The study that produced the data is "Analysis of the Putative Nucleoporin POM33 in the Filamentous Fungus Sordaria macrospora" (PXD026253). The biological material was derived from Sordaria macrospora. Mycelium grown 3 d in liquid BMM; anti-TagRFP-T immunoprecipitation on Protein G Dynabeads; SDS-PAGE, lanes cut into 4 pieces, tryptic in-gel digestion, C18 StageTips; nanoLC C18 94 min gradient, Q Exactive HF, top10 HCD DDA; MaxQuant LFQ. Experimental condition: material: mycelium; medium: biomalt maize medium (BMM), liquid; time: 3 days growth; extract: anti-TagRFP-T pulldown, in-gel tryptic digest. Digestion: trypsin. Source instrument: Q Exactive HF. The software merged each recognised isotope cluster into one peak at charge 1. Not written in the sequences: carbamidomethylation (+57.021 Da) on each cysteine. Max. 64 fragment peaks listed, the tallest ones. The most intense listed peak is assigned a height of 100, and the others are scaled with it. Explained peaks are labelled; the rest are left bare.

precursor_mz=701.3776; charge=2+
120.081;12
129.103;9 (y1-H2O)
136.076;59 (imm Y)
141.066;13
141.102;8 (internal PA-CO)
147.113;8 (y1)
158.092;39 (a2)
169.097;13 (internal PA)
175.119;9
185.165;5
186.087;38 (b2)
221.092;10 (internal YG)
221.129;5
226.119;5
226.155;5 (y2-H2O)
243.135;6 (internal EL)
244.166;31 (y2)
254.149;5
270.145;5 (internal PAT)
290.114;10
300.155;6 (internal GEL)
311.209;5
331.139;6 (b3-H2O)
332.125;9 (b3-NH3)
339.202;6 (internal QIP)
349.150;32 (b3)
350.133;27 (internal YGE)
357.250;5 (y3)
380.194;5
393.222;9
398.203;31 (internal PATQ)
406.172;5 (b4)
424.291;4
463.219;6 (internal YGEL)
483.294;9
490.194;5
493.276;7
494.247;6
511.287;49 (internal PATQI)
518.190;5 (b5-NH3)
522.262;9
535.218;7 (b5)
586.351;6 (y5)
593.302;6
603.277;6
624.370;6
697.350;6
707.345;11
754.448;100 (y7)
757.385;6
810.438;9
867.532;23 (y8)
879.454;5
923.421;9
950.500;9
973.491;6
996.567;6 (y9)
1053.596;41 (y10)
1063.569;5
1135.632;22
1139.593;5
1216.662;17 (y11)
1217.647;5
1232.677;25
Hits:
1. NAYGELPATQIPK	0.90
Modified residues: none | Molecular formula: C63H100N16O20 | Mass error: +7.6 ppm | Explained intensity: 70% | Cleavages seen: 9 of 12 | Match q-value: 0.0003 | Organism: Sordaria macrospora | Order taken from the database: N1-A2, P7-A8, T9-Q10